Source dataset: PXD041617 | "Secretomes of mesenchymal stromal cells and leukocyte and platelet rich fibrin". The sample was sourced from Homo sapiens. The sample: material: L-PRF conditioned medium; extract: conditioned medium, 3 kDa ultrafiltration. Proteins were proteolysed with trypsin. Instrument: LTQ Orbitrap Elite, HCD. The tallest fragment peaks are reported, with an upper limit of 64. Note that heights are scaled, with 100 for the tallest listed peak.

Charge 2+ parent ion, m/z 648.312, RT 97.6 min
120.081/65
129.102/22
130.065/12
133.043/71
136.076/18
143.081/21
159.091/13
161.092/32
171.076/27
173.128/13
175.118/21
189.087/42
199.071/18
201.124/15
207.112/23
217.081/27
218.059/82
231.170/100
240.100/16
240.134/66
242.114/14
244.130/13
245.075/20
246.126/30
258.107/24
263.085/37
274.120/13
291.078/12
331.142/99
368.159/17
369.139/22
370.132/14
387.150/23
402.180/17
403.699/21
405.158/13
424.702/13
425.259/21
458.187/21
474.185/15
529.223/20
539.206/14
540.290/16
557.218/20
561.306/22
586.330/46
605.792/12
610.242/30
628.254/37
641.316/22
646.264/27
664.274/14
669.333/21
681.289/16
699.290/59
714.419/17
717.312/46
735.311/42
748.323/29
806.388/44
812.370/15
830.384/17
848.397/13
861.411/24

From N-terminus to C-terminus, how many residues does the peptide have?
13 residues.

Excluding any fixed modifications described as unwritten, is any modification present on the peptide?
Yes. Mods: carbamidomethylation on C11.

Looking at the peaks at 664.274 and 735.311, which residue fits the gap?
The separation is 71.037, consistent with alanine (A) at residue mass 71.037.

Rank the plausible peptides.
STSESTAALGC[Carbamidomethyl]LV
Assignment confidence: 0.99

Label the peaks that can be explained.
133.043 -> C(cam) immonium; 161.092 -> a2; 171.076 -> b2-H2O; 189.087 -> b2; 231.170 -> y2; 244.130 -> internal-TAA; 258.107 -> b3-H2O; 331.142 -> internal-LGC[Carbamidomethyl]; 387.150 -> b4-H2O; 402.180 -> internal-ALGC[Carbamidomethyl]; 405.158 -> b4; 474.185 -> b5-H2O; 561.306 -> y5; 646.264 -> b7-H2O; 664.274 -> b7; 717.312 -> b8-H2O; 735.311 -> b8; 830.384 -> b9-H2O; 848.397 -> b9

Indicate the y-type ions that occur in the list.
y2 and y5.

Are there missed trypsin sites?
The peptide contains none.